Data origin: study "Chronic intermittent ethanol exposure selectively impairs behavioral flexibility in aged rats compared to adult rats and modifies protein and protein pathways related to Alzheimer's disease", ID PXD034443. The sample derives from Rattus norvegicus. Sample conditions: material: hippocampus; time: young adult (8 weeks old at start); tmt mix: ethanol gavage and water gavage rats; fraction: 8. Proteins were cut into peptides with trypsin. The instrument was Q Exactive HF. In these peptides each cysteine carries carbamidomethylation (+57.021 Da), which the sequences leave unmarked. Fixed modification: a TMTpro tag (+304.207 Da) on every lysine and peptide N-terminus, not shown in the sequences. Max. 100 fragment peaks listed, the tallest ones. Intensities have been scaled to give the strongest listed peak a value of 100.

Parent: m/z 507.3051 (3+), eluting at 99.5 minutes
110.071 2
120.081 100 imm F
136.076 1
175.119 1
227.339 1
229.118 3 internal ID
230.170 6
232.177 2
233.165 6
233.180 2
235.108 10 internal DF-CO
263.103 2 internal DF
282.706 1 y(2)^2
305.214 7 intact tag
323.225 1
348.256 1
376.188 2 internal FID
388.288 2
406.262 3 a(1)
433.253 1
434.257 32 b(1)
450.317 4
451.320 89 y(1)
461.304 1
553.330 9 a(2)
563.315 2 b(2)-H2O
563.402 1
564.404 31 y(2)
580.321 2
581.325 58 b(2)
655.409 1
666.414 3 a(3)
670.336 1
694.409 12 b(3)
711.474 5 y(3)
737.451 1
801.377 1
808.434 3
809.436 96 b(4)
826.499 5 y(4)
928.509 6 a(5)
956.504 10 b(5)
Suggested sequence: EFIDFLK
Confidence: secure
Formula: C61[13C]14H116N10[15N]4O18
Theoretical neutral mass: 1518.8943 Da
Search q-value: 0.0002
Source protein: RAB guanine nucleotide exchange factor 1 (Rabgef1, A0A8I6ABA8)
Position in protein: 165-171
Protein's organism: Rattus norvegicus